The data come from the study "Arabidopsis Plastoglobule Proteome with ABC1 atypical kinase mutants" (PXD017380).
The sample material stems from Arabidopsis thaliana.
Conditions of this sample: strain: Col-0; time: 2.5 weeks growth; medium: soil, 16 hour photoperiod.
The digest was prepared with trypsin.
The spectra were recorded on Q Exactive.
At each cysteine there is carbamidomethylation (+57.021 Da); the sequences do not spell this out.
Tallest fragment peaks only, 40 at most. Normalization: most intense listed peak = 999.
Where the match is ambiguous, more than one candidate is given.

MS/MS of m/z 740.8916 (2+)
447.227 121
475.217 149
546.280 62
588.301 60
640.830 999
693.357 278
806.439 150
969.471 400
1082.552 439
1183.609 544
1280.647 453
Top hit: SIPTIM(diox)IFVNGEK [0.90]
Modifications: dioxidation on M6 | Chemical formula: C66H109N15O21S | Theoretical neutral mass: 1479.7643 Da | Mass error: +2.9 ppm | Intensity explained: 89% | Bonds covered: 6 of 12 | Precursor neutral mass: 1479.769 Da | Stretches of unproven order: S1-I2, F8-K13
Annotated peaks: 640.830 = y11^2, 1183.609 = y10, 1280.647 = y11, 1082.552 = y9, 969.471 = y8, 693.357 = y6, 806.439 = y7